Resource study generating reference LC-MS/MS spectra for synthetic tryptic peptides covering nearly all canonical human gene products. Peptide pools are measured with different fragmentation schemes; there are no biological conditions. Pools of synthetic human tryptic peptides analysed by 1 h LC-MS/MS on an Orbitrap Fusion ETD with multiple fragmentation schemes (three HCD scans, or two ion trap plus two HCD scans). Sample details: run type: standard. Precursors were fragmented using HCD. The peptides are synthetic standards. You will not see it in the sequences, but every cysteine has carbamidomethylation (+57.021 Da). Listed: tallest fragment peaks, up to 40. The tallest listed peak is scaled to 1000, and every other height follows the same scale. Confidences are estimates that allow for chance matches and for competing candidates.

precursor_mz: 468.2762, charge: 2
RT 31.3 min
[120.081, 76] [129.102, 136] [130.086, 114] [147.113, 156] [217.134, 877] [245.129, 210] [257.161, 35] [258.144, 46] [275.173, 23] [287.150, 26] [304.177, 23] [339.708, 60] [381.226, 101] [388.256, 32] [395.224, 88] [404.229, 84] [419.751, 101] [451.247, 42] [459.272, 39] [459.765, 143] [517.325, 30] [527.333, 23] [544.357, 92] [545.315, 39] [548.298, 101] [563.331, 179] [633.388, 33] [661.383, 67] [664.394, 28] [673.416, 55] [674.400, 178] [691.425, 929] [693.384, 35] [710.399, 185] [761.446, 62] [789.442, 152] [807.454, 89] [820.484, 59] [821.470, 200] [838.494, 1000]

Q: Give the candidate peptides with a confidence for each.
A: PFFRLQK (very high, 99%)

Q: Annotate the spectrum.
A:
120.081 → immonium F
129.102 → y1-H2O
130.086 → y1-NH3
147.113 → y1
217.134 → a2
245.129 → b2
257.161 → y2-H2O
258.144 → y2-NH3
275.173 → y2
304.177 → internal FR
388.256 → y3
395.224 → b6 2+
419.751 → y6 2+
451.247 → internal FFR
459.272 → prec-H2O 2+
459.765 → prec-NH3 2+
527.333 → y4-NH3
544.357 → y4
548.298 → b4
633.388 → a5
661.383 → b5
674.400 → y5-NH3
691.425 → y5
761.446 → a6
789.442 → b6
821.470 → y6-NH3
838.494 → y6

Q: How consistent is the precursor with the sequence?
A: Calc. m/z 468.2767, error -1.1 ppm.

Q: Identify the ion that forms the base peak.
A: The peak at m/z 838.494 comes from y6, that is, the last 6 residues (FFRLQK), charge 1+.

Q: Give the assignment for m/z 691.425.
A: The ion y5 gives the peak at m/z 691.425; it corresponds to the last 5 residues (FRLQK), charge 1+.